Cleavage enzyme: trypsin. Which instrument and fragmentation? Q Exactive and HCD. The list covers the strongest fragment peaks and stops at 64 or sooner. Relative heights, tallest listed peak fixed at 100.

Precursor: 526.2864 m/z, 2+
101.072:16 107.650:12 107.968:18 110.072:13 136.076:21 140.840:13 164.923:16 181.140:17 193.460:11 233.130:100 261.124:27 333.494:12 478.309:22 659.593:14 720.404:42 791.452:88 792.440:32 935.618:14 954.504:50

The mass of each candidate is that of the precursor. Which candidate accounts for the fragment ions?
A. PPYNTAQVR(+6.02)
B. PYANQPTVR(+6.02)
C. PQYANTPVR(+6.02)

B (PYANQPTVR(+6.02)).

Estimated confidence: 99%
Interpreted peaks: 101.072 Imm-Q, 136.076 Imm-Y, 181.140 y(1), 233.130 a(2), 261.124 b(2), 478.309 y(4), 720.404 y(6), 791.452 y(7), 954.504 y(8)